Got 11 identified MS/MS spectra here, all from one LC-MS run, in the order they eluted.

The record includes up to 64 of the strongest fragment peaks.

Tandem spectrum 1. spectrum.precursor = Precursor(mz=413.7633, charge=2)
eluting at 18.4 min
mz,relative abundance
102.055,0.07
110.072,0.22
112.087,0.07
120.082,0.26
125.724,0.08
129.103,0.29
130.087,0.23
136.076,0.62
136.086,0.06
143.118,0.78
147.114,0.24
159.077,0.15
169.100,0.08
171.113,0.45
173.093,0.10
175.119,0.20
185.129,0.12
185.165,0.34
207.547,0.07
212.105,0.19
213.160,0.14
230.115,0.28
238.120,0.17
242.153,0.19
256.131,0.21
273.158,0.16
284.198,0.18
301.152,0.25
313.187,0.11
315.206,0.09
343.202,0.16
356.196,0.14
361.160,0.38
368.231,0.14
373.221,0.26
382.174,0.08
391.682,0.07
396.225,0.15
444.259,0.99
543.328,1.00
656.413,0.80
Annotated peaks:
y1 +R 175.119
y3 +PT 373.221
y4 +A 444.259
y5 +V 543.328
y6 +I 656.413
b2 +AV 171.113
b3 +I 284.198
y3-NH3 356.196
a2 143.118
internal VI-CO 185.165
internal VI 213.160
immonium R-NH3 112.087
Suggested sequence: AVIVAPTR - secure, 99%
Chemical formula: C37H67N11O10; Calculated mass: 825.5072 Da; Source protein: ATP-dependent RNA helicase MSS116, mitochondrial (MSS116, P15424); Residues: 183-190; Order not fixed by the main ion series: A1-V2, P6-T7

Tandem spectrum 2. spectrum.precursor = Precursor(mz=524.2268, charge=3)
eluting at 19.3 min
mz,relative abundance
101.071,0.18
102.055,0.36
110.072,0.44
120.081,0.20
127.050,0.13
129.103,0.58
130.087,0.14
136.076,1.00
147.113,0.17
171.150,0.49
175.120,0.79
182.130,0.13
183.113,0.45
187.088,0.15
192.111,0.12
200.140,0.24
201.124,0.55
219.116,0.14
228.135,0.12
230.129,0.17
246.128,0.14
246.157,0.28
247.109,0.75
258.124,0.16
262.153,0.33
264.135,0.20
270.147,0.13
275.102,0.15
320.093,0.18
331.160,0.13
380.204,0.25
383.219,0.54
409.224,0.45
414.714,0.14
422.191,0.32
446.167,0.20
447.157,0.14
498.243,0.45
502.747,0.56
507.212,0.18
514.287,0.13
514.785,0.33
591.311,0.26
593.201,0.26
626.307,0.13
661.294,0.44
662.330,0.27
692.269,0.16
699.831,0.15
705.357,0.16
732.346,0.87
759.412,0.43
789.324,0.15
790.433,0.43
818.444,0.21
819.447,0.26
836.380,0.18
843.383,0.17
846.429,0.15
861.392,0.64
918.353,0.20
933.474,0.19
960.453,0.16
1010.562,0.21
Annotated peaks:
y1 +R 175.120
y2 +A 246.157
y3 +H 383.219
y3^2+ 192.111
y4 +D 498.243
y5 +Y 661.294
y5^2+ 331.160
y6 +A 732.346
y7 +E 861.392
y8 +V 960.453
y7-H2O 843.383
y7-H2O^2+ 422.191
b2-NH3 275.102
b4-H2O 446.167
b4-NH3 447.157
b5-H2O 593.201
b6-H2O 692.269
a1 101.071
a2 264.135
internal GDM(ox) 320.093
immonium E 102.055
immonium H 110.072
immonium Y 136.076
Suggested sequence: QYGDM(ox)VEAYDHAR - secure, 99%
Chemical formula: C66H95N19O24S; Calculated mass: 1569.6518 Da; Source protein: Small ribosomal subunit protein mS23 (RSM25, P40496); Residues: 161-173; Order not fixed by the main ion series: Q1-M5

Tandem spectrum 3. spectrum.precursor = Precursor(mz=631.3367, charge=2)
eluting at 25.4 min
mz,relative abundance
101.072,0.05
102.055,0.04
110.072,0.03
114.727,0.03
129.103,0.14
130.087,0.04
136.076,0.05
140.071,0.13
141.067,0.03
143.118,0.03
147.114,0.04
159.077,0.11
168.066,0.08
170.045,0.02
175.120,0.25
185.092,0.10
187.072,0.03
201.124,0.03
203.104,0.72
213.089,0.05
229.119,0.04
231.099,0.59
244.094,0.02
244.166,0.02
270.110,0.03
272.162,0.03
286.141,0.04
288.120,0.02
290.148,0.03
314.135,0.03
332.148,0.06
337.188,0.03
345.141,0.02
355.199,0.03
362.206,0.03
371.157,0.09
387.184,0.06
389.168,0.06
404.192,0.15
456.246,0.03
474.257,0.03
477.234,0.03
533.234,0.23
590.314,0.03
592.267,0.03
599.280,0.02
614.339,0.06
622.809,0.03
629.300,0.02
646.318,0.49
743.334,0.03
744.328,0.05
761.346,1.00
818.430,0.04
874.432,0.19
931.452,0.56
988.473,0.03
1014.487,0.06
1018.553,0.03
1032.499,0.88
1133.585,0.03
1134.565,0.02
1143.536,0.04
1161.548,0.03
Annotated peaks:
y1 +K 147.114
y3 +NT 362.206
y4 +D 477.234
y5 +I 590.314
y7 +DI 818.430
y9 +SI 1018.553
y10 +D 1133.585
y1-H2O 129.103
y1-NH3 130.087
b3-NH3 314.135
Suggested sequence: KDSIDIIDNTK - probable, 90%
Chemical formula: C53H92N14O21; Calculated mass: 1260.6561 Da; Source protein: Ubiquinone biosynthesis monooxygenase COQ6, mitochondrial (COQ6, P53318); Residues: 156-166; Order not fixed by the main ion series: S3-I4, D5-I6, N9-T10

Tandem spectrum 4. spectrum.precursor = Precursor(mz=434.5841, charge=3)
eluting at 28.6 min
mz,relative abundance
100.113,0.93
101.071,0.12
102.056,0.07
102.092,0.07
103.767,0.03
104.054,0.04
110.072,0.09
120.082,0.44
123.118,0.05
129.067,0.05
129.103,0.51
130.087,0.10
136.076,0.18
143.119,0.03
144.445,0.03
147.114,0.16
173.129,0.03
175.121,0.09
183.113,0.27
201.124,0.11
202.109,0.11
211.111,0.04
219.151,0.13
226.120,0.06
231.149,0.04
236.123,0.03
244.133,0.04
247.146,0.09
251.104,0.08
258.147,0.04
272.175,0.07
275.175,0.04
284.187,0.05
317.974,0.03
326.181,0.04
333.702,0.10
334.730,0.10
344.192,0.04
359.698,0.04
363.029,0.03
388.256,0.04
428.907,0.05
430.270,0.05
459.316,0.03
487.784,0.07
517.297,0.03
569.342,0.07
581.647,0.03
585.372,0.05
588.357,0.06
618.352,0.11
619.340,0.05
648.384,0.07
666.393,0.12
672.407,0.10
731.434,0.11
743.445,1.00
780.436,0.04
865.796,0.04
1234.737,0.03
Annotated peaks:
y1 +K 147.114
y2 +Q 275.175
y3 +L 388.256
y4 +E 517.297
y5 +T 618.352
y6 +L 731.434
y7^2+ +K 430.270
y8^2+ +D 487.784
y1-H2O 129.103
y1-NH3 130.087
y2-NH3 258.147
b2-H2O 211.111
b6-H2O 666.393
b6-H2O^2+ 333.702
a1 102.056
a2 201.124
parent-NH3^3+ 428.907
immonium Q 101.071
Suggested sequence: EVVDKLTELQK - secure, 99%
Chemical formula: C57H100N14O20; Calculated mass: 1300.7238 Da; Source protein: Presequence protease, mitochondrial (CYM1, P32898); Residues: 736-746; Order not fixed by the main ion series: E1-V3

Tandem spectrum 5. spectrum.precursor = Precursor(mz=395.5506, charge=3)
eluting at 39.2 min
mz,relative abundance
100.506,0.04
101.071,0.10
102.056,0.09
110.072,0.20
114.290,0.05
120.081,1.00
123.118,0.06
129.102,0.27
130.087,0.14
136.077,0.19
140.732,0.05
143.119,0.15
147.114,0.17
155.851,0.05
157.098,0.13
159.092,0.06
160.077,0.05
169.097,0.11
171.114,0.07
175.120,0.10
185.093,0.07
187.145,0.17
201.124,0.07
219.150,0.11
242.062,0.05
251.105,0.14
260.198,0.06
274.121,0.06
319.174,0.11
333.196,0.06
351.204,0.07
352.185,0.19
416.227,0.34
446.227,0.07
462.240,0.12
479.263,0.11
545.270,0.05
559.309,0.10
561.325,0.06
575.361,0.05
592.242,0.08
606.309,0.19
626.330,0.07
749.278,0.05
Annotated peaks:
y1 +K 147.114
y3 +GF 351.204
y4 +Q 479.263
y5 +F 626.330
b4 446.227
b5 +L 559.309
y1-H2O 129.102
y1-NH3 130.087
y3-H2O 333.196
y4-NH3 462.240
immonium Q 101.071
immonium E 102.056
immonium F 120.081
Suggested sequence: KETSLFQGFK - secure, 99%
Chemical formula: C55H85N13O16; Calculated mass: 1183.6237 Da; Source protein: Mitochondrial division protein 1 (MDV1, P47025); Residues: 144-153; Order not fixed by the main ion series: K1-S4, G8-F9

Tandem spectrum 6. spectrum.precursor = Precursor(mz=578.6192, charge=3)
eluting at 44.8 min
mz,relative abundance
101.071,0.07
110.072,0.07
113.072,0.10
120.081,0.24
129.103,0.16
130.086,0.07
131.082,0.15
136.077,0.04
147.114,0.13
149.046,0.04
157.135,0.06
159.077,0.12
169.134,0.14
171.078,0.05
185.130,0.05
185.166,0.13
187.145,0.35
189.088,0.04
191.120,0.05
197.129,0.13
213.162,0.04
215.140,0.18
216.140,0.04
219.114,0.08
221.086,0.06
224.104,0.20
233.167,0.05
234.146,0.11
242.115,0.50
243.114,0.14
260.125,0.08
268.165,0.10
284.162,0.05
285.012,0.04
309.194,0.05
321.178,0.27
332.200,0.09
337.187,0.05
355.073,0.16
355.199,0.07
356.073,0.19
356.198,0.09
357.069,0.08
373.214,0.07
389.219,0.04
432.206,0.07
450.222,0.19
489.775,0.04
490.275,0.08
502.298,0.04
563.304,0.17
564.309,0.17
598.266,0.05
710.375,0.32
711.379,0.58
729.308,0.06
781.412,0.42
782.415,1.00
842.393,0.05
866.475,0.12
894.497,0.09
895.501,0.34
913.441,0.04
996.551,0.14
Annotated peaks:
y1 +K 147.114
y4 +GQG 389.219
y5 +L 502.298
b4 598.266
b5 +M 729.308
b6 +L 842.393
y1-H2O 129.103
y1-NH3 130.086
immonium Q 101.071
immonium Y 136.077
Suggested sequence: YRYDMLAATM(ox)LGQGK - probable, 90%
Chemical formula: C75H120N20O23S2; Calculated mass: 1732.8277 Da; Source protein: Delta-1-pyrroline-5-carboxylate dehydrogenase, mitochondrial (PUT2, P07275); Residues: 139-153; Order not fixed by the main ion series: Y1-D4, A7-M10, G12-G14

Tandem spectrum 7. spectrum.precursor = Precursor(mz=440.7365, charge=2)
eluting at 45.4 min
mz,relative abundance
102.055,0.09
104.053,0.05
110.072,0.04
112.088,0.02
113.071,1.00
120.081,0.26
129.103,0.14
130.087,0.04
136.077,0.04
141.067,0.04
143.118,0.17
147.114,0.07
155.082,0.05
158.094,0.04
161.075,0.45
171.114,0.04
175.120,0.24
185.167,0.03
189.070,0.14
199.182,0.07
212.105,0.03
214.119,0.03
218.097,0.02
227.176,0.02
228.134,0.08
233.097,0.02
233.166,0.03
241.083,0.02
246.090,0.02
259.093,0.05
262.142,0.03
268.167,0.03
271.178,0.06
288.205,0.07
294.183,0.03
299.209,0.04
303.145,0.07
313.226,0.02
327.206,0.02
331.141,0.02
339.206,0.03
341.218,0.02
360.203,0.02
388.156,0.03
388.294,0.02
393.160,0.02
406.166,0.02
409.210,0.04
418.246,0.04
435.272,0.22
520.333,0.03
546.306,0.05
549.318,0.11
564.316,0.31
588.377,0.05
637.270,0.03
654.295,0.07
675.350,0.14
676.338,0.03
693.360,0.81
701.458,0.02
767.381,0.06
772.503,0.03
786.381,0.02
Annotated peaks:
y1 +K 147.114
y2 +F 294.183
y3 +D 409.210
y5 +NM 654.295
y6 +I 767.381
b2 +LI 227.176
b3 +N 341.218
y1-H2O 129.103
y1-NH3 130.087
y5-NH3 637.270
a2 199.182
a3 313.226
immonium M 104.053
immonium F 120.081
Suggested sequence: LINMDFK - probable, 90%; VSEEFLR selected as M+1 - outside chance, 5%
Another sequence also explains some of the peaks.
Chemical formula: C40H65N9O11S; Calculated mass: 879.4524 Da; Source protein: Uncharacterized protein YGR266W (YGR266W, P53326); Residues: 45-51; Order not fixed by the main ion series: none

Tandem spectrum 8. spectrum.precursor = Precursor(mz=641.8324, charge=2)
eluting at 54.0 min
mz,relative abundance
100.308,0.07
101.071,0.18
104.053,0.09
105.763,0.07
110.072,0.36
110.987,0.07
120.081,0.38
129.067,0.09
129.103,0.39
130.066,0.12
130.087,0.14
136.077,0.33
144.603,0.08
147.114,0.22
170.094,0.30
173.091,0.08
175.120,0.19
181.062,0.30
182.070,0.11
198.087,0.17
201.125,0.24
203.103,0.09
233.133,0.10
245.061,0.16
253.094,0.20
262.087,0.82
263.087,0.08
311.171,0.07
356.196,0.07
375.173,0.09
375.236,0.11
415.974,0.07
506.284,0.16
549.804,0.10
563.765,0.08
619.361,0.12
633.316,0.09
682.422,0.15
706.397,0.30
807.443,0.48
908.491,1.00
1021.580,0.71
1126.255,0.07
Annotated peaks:
y1 +R 175.120
y3 +SI 375.236
y4 +M 506.284
y5 +L 619.361
y6 +S 706.397
y7 +T 807.443
y8 +T 908.491
y9 +L 1021.580
b2 +NM(ox) 262.087
b3 +L 375.173
b2-CH4SO 198.087
b2-NH3 245.061
b3-CH4SO 311.171
parent-NH3^2+ 633.316
internal SL 201.125
internal TT 203.103
immonium M 104.053
Suggested sequence: NM(ox)LTTSLMSIR - secure, 99%
Chemical formula: C52H95N15O18S2; Calculated mass: 1281.6421 Da; Source protein: Mitochondrial escape protein 2 (YME2, P32843); Residues: 473-483; Order not fixed by the main ion series: N1-M2, S9-I10

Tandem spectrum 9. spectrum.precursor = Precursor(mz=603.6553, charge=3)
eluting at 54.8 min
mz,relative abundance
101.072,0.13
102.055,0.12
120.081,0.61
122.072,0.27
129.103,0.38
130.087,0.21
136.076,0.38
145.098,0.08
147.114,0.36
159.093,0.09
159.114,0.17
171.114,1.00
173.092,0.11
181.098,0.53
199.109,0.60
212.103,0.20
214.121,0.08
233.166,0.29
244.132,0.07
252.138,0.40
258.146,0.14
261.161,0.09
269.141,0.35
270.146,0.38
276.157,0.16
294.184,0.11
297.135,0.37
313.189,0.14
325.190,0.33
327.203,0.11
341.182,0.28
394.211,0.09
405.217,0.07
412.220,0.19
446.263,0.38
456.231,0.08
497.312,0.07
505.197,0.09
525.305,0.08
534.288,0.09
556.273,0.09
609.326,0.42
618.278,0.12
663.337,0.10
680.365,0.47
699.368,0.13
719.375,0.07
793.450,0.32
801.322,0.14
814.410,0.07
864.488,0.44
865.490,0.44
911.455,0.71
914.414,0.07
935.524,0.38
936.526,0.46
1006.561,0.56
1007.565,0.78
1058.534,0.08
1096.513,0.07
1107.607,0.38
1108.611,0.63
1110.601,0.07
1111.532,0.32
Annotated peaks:
y1 +K 147.114
y5 534.288
y6 +E 663.337
y10 1111.532
y10^2+ 556.273
b2 +LF 261.161
y1-H2O 129.103
y1-NH3 130.087
y2-H2O 244.132
b8-NH3 865.490
a2 233.166
internal PNL 325.190
immonium E 102.055
immonium F 120.081
immonium Y 136.076
Suggested sequence: LFPNLLPSTYESGKDK - probable, 90%
Chemical formula: C83H129N19O26; Calculated mass: 1807.9356 Da; Source protein: Mitochondrial distribution and morphology protein 38 (MDM38, Q08179); Residues: 161-176; Order not fixed by the main ion series: L1-F2, P3-L6, P7-Y10, S12-D15

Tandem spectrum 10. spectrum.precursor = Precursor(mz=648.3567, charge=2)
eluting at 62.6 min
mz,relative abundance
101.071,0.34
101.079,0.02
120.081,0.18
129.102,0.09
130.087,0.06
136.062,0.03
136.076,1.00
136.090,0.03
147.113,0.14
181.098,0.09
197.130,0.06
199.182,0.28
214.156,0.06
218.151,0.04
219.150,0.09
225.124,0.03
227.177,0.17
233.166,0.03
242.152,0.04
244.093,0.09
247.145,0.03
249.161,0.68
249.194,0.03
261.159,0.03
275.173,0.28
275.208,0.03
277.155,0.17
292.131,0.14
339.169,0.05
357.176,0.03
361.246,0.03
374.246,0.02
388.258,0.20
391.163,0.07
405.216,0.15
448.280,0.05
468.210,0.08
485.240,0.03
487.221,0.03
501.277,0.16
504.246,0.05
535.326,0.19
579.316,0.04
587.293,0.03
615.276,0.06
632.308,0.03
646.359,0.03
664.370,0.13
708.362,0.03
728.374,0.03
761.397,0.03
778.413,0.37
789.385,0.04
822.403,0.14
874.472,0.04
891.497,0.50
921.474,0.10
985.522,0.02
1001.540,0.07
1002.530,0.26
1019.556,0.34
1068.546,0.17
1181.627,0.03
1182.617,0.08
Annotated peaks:
y1 +K 147.113
y2 +A 218.151
y3 +G 275.173
y4 +L 388.258
y5 +F 535.326
y6 +E 664.370
y7 +N 778.413
y8 +L 891.497
y9 +Q 1019.556
y10 +Y 1182.617
b2 +LY 277.155
b3 +Q 405.216
y1-H2O 129.102
y1-NH3 130.087
y6-H2O 646.359
y8-NH3 874.472
y9-H2O 1001.540
y9-NH3 1002.530
b4-NH3 501.277
a2 249.161
internal QL-CO 214.156
internal FL-CO 233.166
internal QL 242.152
internal NE 244.093
internal FL 261.159
internal YQ 292.131
internal LNE-H2O 339.169
internal LNE 357.176
internal NEF 391.163
internal QLNE 485.240
internal LNEF 504.246
immonium Q 101.071
immonium F 120.081
immonium Y 136.076
Suggested sequence: LYQLNEFLGAK - secure, 99%
Chemical formula: C61H94N14O17; Calculated mass: 1294.6921 Da; Source protein: D-arabinono-1,4-lactone oxidase (ALO1, P54783); Residues: 99-109; Order not fixed by the main ion series: none

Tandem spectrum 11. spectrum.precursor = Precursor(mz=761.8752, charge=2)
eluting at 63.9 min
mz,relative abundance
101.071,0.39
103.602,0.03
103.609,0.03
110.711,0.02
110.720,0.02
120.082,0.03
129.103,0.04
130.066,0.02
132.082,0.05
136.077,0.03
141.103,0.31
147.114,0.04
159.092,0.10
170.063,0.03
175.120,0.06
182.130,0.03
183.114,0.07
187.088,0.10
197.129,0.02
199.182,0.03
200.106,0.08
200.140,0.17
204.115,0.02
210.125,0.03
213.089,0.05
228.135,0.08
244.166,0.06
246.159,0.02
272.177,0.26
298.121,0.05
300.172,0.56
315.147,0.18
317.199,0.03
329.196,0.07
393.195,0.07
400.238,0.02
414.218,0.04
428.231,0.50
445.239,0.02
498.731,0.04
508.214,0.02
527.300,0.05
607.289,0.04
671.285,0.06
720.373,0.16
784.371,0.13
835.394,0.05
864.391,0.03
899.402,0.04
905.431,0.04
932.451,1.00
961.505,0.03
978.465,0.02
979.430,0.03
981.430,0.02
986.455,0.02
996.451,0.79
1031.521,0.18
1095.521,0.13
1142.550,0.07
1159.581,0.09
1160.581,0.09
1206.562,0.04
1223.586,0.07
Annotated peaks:
y1 +R 175.120
y2 +A 246.159
y3 +M(ox) 393.195
y5 +YD 671.285
y6 +I 784.371
y7 +D 899.402
y8 +P 996.451
y8^2+ 498.731
y9 +V 1095.521
y10 +Q 1223.586
b2 +LW 300.172
b3 +Q 428.231
b4 +V 527.300
y3-CH4SO 329.196
y5-CH4SO 607.289
y6-CH4SO 720.373
y7-CH4SO 835.394
y8-CH4SO 932.451
y8-NH3 979.430
y9-CH4SO 1031.521
y10-CH4SO 1159.581
y10-NH3 1206.562
a2 272.177
a3 400.238
internal VP 197.129
internal QV-CO 200.140
internal PD 213.089
internal QV 228.135
internal WQ 315.147
internal WQV 414.218
immonium Q 101.071
immonium Y 136.077
immonium W 159.092
y10-CH4SO M+1 1160.581
Suggested sequence: LWQVPDIYDM(ox)AR - secure, 99%
Chemical formula: C69H103N17O20S; Calculated mass: 1521.7286 Da; Source protein: Cytochrome oxidase assembly protein SHY1 (SHY1, P53266); Residues: 229-240; Order not fixed by the main ion series: L1-W2, Y8-D9

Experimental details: Sampled organism(s): Saccharomyces cerevisiae. Experimental condition: material: mitochondria; genotype: fmp40 deletion; method: Orbitrap Exploris 480, DDA positive mode. The enzyme used for digestion was trypsin. Acquired with HCD fragmentation.